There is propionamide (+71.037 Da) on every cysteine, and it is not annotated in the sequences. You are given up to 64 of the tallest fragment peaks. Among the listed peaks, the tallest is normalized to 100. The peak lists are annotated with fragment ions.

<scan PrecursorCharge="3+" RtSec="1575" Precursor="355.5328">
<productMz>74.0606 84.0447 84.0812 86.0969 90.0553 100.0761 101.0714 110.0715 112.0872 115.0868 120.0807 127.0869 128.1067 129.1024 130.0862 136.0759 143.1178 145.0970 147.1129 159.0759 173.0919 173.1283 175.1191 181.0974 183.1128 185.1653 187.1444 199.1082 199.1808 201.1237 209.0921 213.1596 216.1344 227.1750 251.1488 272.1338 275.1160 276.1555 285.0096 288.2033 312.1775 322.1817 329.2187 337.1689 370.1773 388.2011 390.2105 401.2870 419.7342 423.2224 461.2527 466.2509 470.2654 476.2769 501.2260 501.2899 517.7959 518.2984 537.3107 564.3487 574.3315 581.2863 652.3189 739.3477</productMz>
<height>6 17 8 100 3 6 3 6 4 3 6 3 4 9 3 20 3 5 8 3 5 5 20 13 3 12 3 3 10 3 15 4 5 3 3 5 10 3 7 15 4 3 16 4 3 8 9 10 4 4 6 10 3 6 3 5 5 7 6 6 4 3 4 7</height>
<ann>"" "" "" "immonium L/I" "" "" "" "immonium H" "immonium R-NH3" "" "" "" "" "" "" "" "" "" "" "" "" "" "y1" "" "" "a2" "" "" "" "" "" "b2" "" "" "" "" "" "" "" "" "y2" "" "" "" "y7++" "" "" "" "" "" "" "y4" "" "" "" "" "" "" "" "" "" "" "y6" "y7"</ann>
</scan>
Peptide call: VLLSADGPHR
Probability: 0.99
Calculated mass: 1063.5774 Da
Mass error: -0.8 ppm
Matched intensity: 34%
Bonds covered: 6 of 9
Species: Bos taurus
Neutral mass: 1063.577 Da
Order not fixed by the main ion series: V1-L2, A5-D6, G7-P8

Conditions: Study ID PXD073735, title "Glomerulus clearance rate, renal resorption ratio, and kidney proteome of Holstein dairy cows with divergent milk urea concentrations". Material from Bos taurus was analysed. Sample conditions: strain: German Holstein; material: kidney cortex and medulla; medium: total mixed ration, 15% crude protein. Protein digestion was performed with trypsin. Mass spectrometer used: Q Exactive HF.